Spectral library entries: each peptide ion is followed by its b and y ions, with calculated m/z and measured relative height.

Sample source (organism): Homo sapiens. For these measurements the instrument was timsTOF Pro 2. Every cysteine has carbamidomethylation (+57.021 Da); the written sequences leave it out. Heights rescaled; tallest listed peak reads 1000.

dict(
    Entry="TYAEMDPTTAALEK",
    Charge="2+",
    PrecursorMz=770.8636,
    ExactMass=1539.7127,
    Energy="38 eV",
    mz=np.array([265.118,336.155,389.239,460.277,465.198,531.314,596.238,632.361,711.265,733.409,830.462,945.489,1076.529,1205.572,1276.609]),
    intensity=np.array([621,621,395,277,502,682,564,625,600,323,1000,744,205,564,344]),
    ann=["b2","b3","y3","y4","b4","y5","b5","y6","b6","y7","y8","y9","y10","y11","y12"]
)

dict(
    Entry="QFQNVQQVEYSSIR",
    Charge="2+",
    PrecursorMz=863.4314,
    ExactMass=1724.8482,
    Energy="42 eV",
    mz=np.array([276.134,375.235,404.193,462.267,518.236,617.304,625.330,745.363,754.373,853.441,873.421,972.490,981.500,1109.559,1208.627,1322.670,1450.729]),
    intensity=np.array([740,425,644,534,527,932,336,856,1000,616,596,479,404,329,596,644,438]),
    ann=["b2","y3","b3","y4","b4","b5","y5","b6","y6","y7","b7","b8","y8","y9","y10","y11","y12"]
)

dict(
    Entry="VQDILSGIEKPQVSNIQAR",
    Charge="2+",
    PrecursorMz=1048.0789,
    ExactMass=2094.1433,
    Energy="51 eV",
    mz=np.array([228.134,343.161,456.245,569.329,601.342,656.361,688.374,713.383,826.467,915.501,955.509,1012.553,1140.648,1269.691,1526.828]),
    intensity=np.array([938,1000,713,698,496,612,744,922,512,388,310,682,535,326,372]),
    ann=["b2","b3","b4","b5","y5","b6","y6","b7","b8","y8","b9","y9","y10","y11","y14"]
)